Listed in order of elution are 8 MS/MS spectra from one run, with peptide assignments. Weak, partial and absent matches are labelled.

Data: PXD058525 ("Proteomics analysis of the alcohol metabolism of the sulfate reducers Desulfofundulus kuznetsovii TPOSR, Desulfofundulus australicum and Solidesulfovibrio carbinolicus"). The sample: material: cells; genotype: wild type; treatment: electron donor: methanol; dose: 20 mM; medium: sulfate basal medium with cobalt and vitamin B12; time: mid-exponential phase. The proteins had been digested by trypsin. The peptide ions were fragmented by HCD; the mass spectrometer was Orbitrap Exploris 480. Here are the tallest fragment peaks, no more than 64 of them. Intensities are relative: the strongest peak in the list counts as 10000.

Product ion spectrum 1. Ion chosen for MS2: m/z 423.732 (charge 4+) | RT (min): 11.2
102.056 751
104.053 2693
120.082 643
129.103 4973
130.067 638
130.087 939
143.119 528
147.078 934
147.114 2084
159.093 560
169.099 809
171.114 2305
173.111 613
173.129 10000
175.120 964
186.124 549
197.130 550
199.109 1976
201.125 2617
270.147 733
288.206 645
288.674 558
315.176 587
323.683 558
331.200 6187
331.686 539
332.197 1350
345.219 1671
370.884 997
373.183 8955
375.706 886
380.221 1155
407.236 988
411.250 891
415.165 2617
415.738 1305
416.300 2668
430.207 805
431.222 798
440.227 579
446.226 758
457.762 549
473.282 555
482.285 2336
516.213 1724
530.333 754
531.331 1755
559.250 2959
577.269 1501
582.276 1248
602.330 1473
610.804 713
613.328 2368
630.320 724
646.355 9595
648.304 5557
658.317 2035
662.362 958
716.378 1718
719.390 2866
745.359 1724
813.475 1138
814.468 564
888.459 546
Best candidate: SSGGRHPVTPWGKPTK
Posterior probability: 0.90
Other candidates: none in contention
Share of listed intensity explained: 16% | Backbone bonds with an ion: 6 of 15
Peak assignments: y1-H2O = 129.103; y1-NH3 = 130.087; a2 = 147.078; y1 = 147.114; imm W = 159.093; y3++ = 173.111; y3 = 345.219; y10+++ = 370.884; y7++ = 407.236; b9-H2O++ = 431.222; b9++ = 440.227; y8++ = 457.762; y5 = 530.333; b6 = 582.276; y7 = 813.475

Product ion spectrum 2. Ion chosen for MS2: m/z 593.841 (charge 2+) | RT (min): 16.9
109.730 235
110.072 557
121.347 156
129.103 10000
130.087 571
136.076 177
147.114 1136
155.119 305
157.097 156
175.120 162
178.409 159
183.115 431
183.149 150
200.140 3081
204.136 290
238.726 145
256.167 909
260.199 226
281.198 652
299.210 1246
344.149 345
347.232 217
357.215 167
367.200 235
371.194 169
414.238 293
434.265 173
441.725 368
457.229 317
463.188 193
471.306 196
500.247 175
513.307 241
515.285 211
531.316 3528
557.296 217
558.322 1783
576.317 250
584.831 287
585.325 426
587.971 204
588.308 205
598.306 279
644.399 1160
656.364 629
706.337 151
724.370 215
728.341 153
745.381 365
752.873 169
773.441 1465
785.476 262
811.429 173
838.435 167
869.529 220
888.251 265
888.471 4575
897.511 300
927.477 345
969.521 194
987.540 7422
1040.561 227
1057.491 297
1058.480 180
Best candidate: AKVDELPSSIK
Posterior probability: 0.99
Other candidates: none in contention
Share of listed intensity explained: 82% | Backbone bonds with an ion: 10 of 10
Peak assignments: y1-H2O = 129.103; y1-NH3 = 130.087; y1 = 147.114; b2-NH3 = 183.115; b2 = 200.140; y2 = 260.199; b3-H2O = 281.198; b3 = 299.210; int. VDE = 344.149; y3 = 347.232; b4 = 414.238; y4 = 434.265; int. VDEL = 457.229; y5-H2O = 513.307; y5 = 531.316; y10++ = 558.322; p-H2O++ = 584.831; p-NH3++ = 585.325; y6 = 644.399; b6 = 656.364; y7 = 773.441; y8 = 888.471; b9 = 927.477; y9-H2O = 969.521; y9 = 987.540; b10 = 1040.561

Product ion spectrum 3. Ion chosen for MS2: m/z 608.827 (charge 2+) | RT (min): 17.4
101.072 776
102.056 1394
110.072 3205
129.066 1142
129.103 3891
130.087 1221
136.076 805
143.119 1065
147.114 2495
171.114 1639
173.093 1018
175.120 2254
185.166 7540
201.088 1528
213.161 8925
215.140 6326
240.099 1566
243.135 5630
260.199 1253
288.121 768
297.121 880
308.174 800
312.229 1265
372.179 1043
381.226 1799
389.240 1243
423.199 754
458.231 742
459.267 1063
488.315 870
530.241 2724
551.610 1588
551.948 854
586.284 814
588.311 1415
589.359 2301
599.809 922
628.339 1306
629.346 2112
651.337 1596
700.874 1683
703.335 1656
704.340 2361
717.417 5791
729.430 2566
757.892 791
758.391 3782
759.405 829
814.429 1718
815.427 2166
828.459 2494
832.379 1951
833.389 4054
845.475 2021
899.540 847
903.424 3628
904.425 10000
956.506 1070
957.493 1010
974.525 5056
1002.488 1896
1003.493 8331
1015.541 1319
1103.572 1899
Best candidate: LEEQGATVEIK
Posterior probability: 0.99
Other candidates: none in contention
Share of listed intensity explained: 32% | Backbone bonds with an ion: 9 of 10
Peak assignments: imm Q = 101.072; imm E = 102.056; y1-H2O = 129.103; y1-NH3 = 130.087; y1 = 147.114; a2 = 215.140; b2 = 243.135; y2 = 260.199; b3 = 372.179; y3 = 389.240; y4 = 488.315; y5 = 589.359; y7 = 717.417; y8-NH3 = 828.459; y8 = 845.475; y9-H2O = 956.506; y9-NH3 = 957.493; y9 = 974.525; y10 = 1103.572

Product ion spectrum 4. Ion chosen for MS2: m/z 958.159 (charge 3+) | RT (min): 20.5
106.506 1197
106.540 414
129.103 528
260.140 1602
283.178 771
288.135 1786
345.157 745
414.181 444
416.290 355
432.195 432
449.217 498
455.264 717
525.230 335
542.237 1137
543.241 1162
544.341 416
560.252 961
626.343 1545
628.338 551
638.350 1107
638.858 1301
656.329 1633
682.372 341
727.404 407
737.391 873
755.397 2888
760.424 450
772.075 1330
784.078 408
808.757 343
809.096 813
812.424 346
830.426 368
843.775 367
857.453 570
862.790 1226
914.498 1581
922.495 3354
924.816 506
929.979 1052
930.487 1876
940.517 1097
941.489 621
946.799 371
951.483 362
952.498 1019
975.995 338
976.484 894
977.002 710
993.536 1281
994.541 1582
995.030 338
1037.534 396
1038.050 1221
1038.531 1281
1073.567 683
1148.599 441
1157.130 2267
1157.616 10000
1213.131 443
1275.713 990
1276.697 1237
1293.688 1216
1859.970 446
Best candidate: TWGSQPAASKPAGEAASPGKAPAQPPAWR
Posterior probability: 0.90
Other candidates: none in contention
Share of listed intensity explained: 41% | Backbone bonds with an ion: 10 of 28
Peak assignments: a2 = 260.140; int. PGK = 283.178; b2 = 288.135; b3 = 345.157; b4-H2O = 414.181; b4 = 432.195; int. PAASK = 455.264; b5-H2O = 542.237; b5 = 560.252; y5 = 626.343; y12++ = 638.350; y12++ iso1 = 638.858; y6-NH3 = 737.391; y8 = 922.495; y19++ = 929.979; y19++ iso1 = 930.487; p-NH3+++ = 952.498; b21++ = 975.995; y9 = 993.536; y9 iso1 = 994.541; y21++ = 1037.534; y24-NH3++ = 1148.599; y24++ = 1157.130; y12 = 1275.713

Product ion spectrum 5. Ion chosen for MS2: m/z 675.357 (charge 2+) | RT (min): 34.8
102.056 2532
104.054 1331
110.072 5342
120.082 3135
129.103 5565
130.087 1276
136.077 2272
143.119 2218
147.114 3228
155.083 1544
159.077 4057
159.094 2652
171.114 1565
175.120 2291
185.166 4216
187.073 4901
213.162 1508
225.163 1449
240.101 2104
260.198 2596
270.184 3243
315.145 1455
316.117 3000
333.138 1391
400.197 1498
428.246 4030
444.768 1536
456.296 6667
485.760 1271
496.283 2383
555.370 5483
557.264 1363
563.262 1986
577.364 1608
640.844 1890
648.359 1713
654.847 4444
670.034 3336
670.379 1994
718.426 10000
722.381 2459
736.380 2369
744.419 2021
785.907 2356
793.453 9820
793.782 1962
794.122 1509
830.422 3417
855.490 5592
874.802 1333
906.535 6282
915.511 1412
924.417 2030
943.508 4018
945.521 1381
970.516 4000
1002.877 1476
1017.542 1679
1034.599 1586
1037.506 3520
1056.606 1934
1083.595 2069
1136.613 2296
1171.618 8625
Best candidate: DAEQLSEAFVLK
Posterior probability: 0.99
Other candidates: none in contention
Share of listed intensity explained: 27% | Backbone bonds with an ion: 6 of 11
Peak assignments: imm E = 102.056; imm F = 120.082; y1-H2O = 129.103; y1-NH3 = 130.087; y1 = 147.114; a2 = 159.077; b2 = 187.073; y2 = 260.198; b3 = 316.117; y8-H2O++ = 444.768; b5 = 557.264; y7 = 793.453; y8 = 906.535; y9 = 1034.599
Probable co-eluting peptide: RQDYLPGLLDHYVPIAR, 3+, precursor 676.04. Ions: y1 = 175.120; b3 = 400.197; y4 = 456.296; y5 = 555.370; b4 = 563.262; b7 = 830.422; y7 = 855.490; b8 = 943.508; y8 = 970.516; b10 = 1171.618

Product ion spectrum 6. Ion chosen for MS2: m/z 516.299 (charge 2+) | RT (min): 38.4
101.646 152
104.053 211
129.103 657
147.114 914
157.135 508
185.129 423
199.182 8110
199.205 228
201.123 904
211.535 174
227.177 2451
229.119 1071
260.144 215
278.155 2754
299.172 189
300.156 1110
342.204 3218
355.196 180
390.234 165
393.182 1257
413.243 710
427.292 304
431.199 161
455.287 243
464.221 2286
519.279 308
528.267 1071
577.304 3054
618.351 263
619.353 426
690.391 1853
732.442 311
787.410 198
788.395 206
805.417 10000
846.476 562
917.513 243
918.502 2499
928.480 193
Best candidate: LLDILADMK
Posterior probability: 0.99
Other candidates: none in contention
Share of listed intensity explained: 91% | Backbone bonds with an ion: 8 of 8
Peak assignments: imm M = 104.053; y1-H2O = 129.103; y1 = 147.114; int. LA-CO = 157.135; int. LA = 185.129; a2 = 199.182; int. LD-CO = 201.123; b2 = 227.177; int. LD = 229.119; y2-H2O = 260.144; y2 = 278.155; int. LAD = 300.156; b3 = 342.204; y3 = 393.182; int. DILA = 413.243; a4 = 427.292; int. LADM = 431.199; b4 = 455.287; y4 = 464.221; y5 = 577.304; y6 = 690.391; y7-H2O = 787.410; y7-NH3 = 788.395; y7 = 805.417; y8 = 918.502

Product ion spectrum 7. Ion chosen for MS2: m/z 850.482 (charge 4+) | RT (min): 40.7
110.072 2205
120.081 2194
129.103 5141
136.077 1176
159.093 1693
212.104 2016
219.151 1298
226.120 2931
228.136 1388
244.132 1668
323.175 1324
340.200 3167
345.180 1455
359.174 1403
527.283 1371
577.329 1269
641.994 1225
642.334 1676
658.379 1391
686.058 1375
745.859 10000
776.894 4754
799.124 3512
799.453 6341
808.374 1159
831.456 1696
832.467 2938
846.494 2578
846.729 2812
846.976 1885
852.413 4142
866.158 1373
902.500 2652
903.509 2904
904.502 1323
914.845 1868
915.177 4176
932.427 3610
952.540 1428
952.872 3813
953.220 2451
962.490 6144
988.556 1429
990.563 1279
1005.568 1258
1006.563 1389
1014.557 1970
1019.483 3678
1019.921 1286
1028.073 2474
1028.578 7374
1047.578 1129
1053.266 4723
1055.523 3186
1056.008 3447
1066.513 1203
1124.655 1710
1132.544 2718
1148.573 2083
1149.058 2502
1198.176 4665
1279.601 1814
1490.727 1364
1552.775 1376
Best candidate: DKTSLLFTVPNKPGSLHQVLAHLAGEGINLTK
Posterior probability: 0.60
Other candidates: none of these (0.40)
Peak assignments: imm H = 110.072; imm F = 120.081; y1-H2O = 129.103; b2-H2O = 226.120; b2 = 244.132; b3 = 345.180; b5-H2O = 527.283; b6 = 658.379; y8 = 831.456; y9 = 902.500; y9 iso1 = 903.509; b9-NH3 = 988.556; b9 = 1005.568; b9 iso1 = 1006.563; y20++ = 1028.073

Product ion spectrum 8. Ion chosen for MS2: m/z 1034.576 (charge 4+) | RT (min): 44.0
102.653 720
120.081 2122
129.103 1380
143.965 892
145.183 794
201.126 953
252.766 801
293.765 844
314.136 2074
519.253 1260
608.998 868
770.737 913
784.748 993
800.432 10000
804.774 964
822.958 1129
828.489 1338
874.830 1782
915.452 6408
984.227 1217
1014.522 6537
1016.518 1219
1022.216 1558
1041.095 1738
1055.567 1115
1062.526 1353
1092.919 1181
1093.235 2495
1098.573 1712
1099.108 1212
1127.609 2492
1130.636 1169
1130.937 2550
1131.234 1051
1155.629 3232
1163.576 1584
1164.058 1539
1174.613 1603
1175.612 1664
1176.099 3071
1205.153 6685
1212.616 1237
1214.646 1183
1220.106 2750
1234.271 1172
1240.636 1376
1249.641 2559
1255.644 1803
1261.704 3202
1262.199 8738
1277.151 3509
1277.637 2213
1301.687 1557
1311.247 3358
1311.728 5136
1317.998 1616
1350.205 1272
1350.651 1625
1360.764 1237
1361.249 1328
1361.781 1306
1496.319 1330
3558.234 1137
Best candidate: SLIIMNRPSLDKFQPQLVDGGVLVVNSSLVDPALADASR
Posterior probability: 0.90
Other candidates: none in contention
Share of listed intensity explained: 48% | Backbone bonds with an ion: 15 of 38
Peak assignments: imm F = 120.081; b2 = 201.126; y5 = 519.253; b21+++ = 770.737; y8 = 800.432; b7 = 828.489; y9 = 915.452; y10 = 1014.522; b18++ = 1041.095; y11 = 1127.609; b21++ = 1155.629; b22++ = 1205.153; y12 = 1214.646; b23++ = 1261.704; b23++ iso1 = 1262.199; y13 = 1301.687; b24++ = 1311.247; b25++ = 1360.764; b28-NH3++ = 1496.319